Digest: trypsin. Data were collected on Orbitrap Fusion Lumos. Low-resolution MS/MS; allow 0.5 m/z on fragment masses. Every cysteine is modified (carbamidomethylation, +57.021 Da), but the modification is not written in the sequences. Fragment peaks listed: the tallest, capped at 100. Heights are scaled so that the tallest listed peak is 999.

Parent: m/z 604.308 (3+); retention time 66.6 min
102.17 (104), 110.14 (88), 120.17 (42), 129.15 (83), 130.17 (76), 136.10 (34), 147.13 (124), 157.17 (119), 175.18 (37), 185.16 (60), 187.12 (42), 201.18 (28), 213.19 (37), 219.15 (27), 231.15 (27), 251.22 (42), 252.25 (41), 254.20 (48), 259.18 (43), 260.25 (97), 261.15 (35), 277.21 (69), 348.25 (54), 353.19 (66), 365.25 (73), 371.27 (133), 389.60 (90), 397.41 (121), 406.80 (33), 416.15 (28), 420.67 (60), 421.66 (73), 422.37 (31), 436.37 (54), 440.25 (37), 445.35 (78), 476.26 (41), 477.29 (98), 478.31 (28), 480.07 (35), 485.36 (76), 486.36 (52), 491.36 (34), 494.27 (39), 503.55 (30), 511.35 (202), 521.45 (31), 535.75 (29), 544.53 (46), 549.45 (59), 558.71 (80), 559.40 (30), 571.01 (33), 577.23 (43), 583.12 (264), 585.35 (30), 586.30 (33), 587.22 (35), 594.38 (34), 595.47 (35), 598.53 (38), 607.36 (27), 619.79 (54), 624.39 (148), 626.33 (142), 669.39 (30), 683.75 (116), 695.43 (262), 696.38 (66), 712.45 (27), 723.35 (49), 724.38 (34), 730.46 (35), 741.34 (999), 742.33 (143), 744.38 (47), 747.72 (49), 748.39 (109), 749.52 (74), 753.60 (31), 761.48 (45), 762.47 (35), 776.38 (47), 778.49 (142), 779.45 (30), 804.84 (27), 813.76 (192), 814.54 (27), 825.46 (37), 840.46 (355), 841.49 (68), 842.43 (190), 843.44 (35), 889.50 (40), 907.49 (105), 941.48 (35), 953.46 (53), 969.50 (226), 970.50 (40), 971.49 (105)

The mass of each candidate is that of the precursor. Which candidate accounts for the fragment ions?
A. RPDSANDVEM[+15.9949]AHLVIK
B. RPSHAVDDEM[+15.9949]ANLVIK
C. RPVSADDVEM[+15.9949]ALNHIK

C
How many b and y ions match? 9 for A, 10 for B and 27 for C.

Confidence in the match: 0.99
Ion assignments: [(110.14, "Imm-H"), (129.15, "a1 or y1-18"), (147.13, "y1"), (254.20, "b2"), (260.25, "y2"), (353.19, "b3"), (371.27, "b7^2"), (397.41, "y3"), (440.25, "b4"), (511.35, "y4 or b5"), (558.71, "b10^2"), (624.39, "y5"), (626.33, "b6"), (695.43, "y6"), (696.38, "y6 M+1"), (723.35, "b7-18"), (741.34, "b7"), (742.33, "b7 M+1"), (776.38, "b14^2"), (825.46, "y7-17"), (840.46, "b8"), (841.49, "b8 M+1"), (842.43, "y7"), (843.44, "y7 M+1"), (969.50, "b9"), (970.50, "b9 M+1"), (971.49, "y8")]